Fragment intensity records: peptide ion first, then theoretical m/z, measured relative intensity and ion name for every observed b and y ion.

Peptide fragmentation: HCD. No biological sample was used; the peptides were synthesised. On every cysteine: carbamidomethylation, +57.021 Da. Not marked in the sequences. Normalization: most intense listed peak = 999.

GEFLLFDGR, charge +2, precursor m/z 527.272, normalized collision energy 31
175.119, 40 y1
187.071, 260 b2
232.140, 330 y2
304.164, 20 y5(2+)
334.140, 509 b3
347.167, 110 y3
434.240, 20 y7(2+)
447.224, 120 b4
494.236, 629 y4
560.308, 20 b5
607.320, 999 y5
720.404, 400 y6
867.472, 230 y7

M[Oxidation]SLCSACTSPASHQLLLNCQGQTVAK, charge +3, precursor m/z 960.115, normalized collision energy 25
147.113, 48 y1
218.150, 161 y2
235.075, 822 b2
317.218, 97 y3
348.159, 886 b3
418.266, 113 y4
508.189, 226 b4
546.325, 32 y5
559.785, 32 y10(2+)
595.221, 64 b5
603.346, 161 y6
616.327, 16 y11(2+)
666.259, 81 b6
703.779, 32 b13(2+)
731.405, 64 y7
767.808, 64 b14(2+)
805.428, 64 y14(2+)
824.350, 48 b15(2+)
826.289, 48 b7
848.944, 48 y15(2+)
880.892, 81 b16(2+)
884.462, 16 y16(2+)
891.435, 177 y8
927.337, 32 b8
932.989, 564 y17(2+)
937.434, 48 b17(2+)
976.505, 354 y18(2+)
994.455, 32 b18(2+)
1005.478, 516 y9
1014.369, 16 b9
1027.028, 419 y19(2+)
1107.044, 677 y20(2+)
1118.562, 451 y10
1142.562, 548 y21(2+)
1186.078, 935 y22(2+)
1231.040, 16 b22(2+)
1231.646, 242 y11
1266.094, 999 y23(2+)
1322.636, 258 y24(2+)
1344.730, 129 y12
1366.152, 64 y25(2+)
1472.789, 97 y13
1696.880, 32 y15
1864.970, 48 y17
1987.903, 32 b18

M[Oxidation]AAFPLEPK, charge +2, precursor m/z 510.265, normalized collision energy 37
147.113, 140 y1
219.080, 509 b2
244.166, 999 y2
290.117, 300 b3
292.176, 50 y5(2+)
437.185, 20 b4
486.292, 50 y4
583.345, 430 y5
730.413, 130 y6
801.451, 80 y7
872.488, 30 y8

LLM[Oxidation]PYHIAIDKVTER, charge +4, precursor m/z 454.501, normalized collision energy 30
175.119, 110 y1
227.175, 240 b2
252.642, 50 y4(2+)
304.162, 50 y2
316.690, 160 y5(2+)
374.211, 160 b3
386.197, 40 b6(2+)
394.559, 70 y10(3+)
405.209, 519 y3
430.745, 120 y7(2+)
448.914, 70 y11(3+)
466.264, 260 y8(2+)
478.257, 10 b8(2+)
481.265, 749 y12(3+)
504.278, 420 y4
522.806, 190 y9(2+)
530.277, 889 y13(3+)
567.971, 150 y14(3+)
591.336, 460 y10(2+)
632.373, 140 y5
634.327, 10 b5
672.867, 200 y11(2+)
721.394, 999 y12(2+)
747.400, 200 y6
771.386, 20 b6
794.911, 30 y13(2+)
860.484, 80 y7
931.521, 180 y8
1044.605, 80 y9

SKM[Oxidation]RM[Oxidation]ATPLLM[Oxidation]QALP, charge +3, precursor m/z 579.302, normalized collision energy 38
116.071, 999 y1
216.134, 20 b2
229.155, 120 y2
419.699, 70 b7(2+)
468.225, 70 b8(2+)
519.271, 20 b4
524.768, 500 b9(2+)
581.310, 829 b10(2+)
654.827, 300 b11(2+)
687.368, 90 y12(2+)
718.857, 120 b12(2+)
737.343, 40 b6
754.375, 40 b13(2+)
838.391, 80 b7
1048.528, 80 b9
1161.612, 60 b10
1308.647, 20 b11

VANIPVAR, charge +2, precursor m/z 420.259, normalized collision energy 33
171.113, 240 b2
175.119, 380 y1
221.642, 30 y4(2+)
246.156, 20 y2
285.156, 310 b3
345.224, 40 y3
442.277, 999 y4
555.361, 110 y5
669.404, 410 y6
740.441, 270 y7

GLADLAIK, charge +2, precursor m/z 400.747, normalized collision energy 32
147.113, 350 y1
171.113, 659 b2
242.150, 40 b3
260.197, 569 y2
331.234, 330 y3
357.177, 20 b4
444.318, 450 y4
559.345, 250 y5
630.382, 999 y6

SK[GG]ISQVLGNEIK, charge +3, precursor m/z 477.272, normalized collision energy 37
147.113, 200 y1
260.197, 260 y2
330.177, 240 b2
337.198, 20 y6(2+)
389.239, 70 y3
443.261, 360 b3
503.282, 90 y4
530.293, 90 b4
560.304, 999 y5
658.352, 380 b5
673.388, 699 y6
757.420, 150 b6
772.456, 90 y7

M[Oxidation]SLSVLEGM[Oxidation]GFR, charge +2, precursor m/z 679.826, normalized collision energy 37
175.119, 147 y1
235.075, 999 b2
322.187, 32 y2
348.159, 536 b3
379.209, 147 y3
413.200, 11 y7(2+)
435.191, 63 b4
526.244, 21 y4
583.266, 252 y5
712.308, 231 y6
825.392, 326 y7
924.461, 116 y8
1011.493, 252 y9
1124.577, 53 y10
1211.609, 32 y11

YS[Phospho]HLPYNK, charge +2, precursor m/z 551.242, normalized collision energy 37
147.113, 310 y1
261.156, 470 y2
386.211, 50 y6(2+)
424.219, 160 y3
521.272, 999 y4
634.356, 250 y5
771.415, 30 y6

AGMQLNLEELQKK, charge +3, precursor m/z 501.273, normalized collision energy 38
129.066, 410 b2
147.113, 360 y1
258.679, 20 y4(2+)
260.106, 709 b3
275.208, 649 y2
388.165, 130 b4
403.266, 300 y3
444.263, 110 y7(2+)
516.350, 509 y4
557.827, 120 y9(2+)
615.292, 60 b6
621.856, 90 y10(2+)
645.393, 839 y5
687.376, 30 y11(2+)
728.376, 70 b7
774.436, 999 y6
887.520, 609 y7
1001.563, 719 y8
1114.647, 350 y9
1242.705, 30 y10

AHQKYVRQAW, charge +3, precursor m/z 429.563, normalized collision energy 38
205.097, 244 y1
209.103, 999 b2
276.134, 35 y2
337.162, 232 b3
442.248, 93 b7(2+)
465.257, 35 b4
475.764, 23 y7(2+)
506.278, 93 b8(2+)
541.796, 12 b9(2+)
560.294, 256 y4
628.320, 23 b5
659.362, 267 y5
727.389, 12 b6
822.426, 221 y6
950.521, 58 y7
1078.579, 23 y8